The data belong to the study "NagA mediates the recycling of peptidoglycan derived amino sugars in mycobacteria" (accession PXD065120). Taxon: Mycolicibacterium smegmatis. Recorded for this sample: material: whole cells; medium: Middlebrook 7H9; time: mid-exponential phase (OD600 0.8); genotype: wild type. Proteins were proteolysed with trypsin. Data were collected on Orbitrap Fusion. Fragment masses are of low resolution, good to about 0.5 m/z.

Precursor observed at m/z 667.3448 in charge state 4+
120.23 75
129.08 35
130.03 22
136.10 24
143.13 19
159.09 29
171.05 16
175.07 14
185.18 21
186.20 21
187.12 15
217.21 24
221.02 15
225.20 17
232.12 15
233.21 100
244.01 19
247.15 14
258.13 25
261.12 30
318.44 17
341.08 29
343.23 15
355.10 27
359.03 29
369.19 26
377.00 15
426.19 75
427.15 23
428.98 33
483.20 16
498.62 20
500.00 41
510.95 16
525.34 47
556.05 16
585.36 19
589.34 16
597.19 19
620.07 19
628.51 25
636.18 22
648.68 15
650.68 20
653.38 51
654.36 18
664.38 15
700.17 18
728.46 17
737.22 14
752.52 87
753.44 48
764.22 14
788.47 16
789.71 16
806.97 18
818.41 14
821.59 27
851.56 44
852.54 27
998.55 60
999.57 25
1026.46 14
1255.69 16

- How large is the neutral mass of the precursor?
  Evaluating 4 × (m/z − 1.00728) gives 2665.350 Da.

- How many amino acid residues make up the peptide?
  It has 25 residues.

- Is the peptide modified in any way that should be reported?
  No, none to report.

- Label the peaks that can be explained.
  y1 +R 175.07, y2 +G 232.12, y3 +H 369.19, y3²⁺ 185.18, y4 +G 426.19, y5 +V 525.34, y6 +Q 653.38, y7 +V 752.52, y8 +V 851.56, y9 +F 998.55, y9²⁺ 500.00, y12 +SGL 1255.69, y12²⁺ 628.51, b2 +IF 261.12, a2 233.21, F immonium 120.23, Y immonium 136.10, y4 13C 427.15, y6 13C 654.36, y7 13C 753.44, y8 13C 852.54, y9 13C 999.57

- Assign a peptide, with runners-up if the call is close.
  #1 IFDDSGKSYIDGLSGLFVVQVGHGR: near certain

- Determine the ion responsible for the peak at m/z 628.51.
  m/z 628.51: y12²⁺, the last 12 residues (SGLFVVQVGHGR), charge 2+.

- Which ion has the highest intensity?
  At m/z 233.21 the ion is a2, which denotes the first 2 residues (IF), charge 1+, minus CO.